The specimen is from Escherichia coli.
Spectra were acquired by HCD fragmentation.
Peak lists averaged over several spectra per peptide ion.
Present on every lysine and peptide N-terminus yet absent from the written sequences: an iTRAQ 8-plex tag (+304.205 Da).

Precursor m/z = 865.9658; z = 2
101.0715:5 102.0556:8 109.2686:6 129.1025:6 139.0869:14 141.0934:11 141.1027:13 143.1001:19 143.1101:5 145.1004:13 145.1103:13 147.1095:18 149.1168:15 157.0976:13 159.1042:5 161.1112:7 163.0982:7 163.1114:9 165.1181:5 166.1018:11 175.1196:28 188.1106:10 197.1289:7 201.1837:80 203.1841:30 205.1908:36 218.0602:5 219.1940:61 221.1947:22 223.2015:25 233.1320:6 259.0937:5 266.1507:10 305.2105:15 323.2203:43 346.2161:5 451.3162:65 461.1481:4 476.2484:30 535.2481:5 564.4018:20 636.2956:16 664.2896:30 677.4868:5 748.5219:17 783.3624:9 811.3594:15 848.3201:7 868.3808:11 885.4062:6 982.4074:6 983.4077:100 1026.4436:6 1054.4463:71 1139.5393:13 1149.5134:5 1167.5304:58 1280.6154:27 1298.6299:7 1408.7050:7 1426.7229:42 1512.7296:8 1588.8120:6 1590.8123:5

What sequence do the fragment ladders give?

From precursor m/z 865.9658 and charge 2+, the neutral mass comes to 1729.917 Da.

y series, read from the C-terminus, beginning at water plus a proton (19.018):
y1 451.3162: +432.2984 = K(+304.21)
y2 564.4018: +113.0856 = L/I
y3 677.4868: +113.0850 = L/I
y4 748.5219: +71.0351 = A
Subtract the last y ion from the whole peptide (MH+): 982.40 = residues left unassigned

Start at 1.007 (a proton) and follow the b series from the N-terminus:
b2 535.2481: +534.2408 = possibly D + D, after taking off the terminal +304.21
b3 664.2896: +129.0415 = E
b4 811.3594: +147.0698 = F
b5 868.3808: +57.0214 = G
b6 983.4077: +115.0269 = D
b7 1054.4463: +71.0386 = A
b8 1167.5304: +113.0841 = L/I
b9 1280.6154: +113.0850 = L/I
What remains between the final b ion and the whole peptide (MH+, less water)? 432.30 = K(+304.21)

Combined: {534.2408}EFGDALLK. These steps give only the mass of each gap. I and L are not distinguished.

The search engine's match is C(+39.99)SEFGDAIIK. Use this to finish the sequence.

534.2408 = (+304.21)-C(+39.99)S (calculated 534.241)
Whole peptide: calculated 1729.917 Da, measured 1729.917.

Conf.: 0.99
What each peak is: Imm-E at 102.0556 | whole tag at 305.2105 | y1 at 451.3162 | b2 at 535.2481 | y2 at 564.4018 | a3 at 636.2956 | b3 at 664.2896 | y3 at 677.4868 | y4 at 748.5219 | a4 at 783.3624 | b4 at 811.3594 | b5 at 868.3808 | b6 at 983.4077 | a7 at 1026.4436 | b7 at 1054.4463 | a8 at 1139.5393 | b8-H2O at 1149.5134 | b8 at 1167.5304 | b9 at 1280.6154